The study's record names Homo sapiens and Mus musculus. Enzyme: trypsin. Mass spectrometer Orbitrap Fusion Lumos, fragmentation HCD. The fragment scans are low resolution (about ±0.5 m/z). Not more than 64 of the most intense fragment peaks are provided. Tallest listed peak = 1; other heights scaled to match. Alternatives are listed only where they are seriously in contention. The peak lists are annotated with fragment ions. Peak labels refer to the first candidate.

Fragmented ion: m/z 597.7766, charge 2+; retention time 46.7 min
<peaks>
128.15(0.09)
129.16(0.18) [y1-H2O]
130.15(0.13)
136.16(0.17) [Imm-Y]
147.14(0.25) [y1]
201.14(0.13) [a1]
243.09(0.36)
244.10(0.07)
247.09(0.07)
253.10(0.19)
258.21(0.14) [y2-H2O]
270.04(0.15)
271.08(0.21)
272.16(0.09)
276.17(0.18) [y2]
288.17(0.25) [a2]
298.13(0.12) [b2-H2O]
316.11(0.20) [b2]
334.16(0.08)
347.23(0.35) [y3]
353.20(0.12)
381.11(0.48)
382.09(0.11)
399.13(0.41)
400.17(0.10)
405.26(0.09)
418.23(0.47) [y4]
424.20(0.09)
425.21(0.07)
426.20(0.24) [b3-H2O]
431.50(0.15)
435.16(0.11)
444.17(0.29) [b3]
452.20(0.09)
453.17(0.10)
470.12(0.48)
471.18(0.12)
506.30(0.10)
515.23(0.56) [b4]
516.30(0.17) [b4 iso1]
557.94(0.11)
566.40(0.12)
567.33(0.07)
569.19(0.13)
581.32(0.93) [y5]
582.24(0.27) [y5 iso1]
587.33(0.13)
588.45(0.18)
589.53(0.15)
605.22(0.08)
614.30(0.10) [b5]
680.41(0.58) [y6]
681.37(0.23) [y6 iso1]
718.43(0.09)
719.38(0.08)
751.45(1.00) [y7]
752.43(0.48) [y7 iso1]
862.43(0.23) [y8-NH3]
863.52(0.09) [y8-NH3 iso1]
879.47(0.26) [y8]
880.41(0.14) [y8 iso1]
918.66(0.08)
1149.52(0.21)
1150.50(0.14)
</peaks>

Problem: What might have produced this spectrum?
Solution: C[Nethylmaleimide]SQAVYAAEK
Assignment confidence: confident, 99%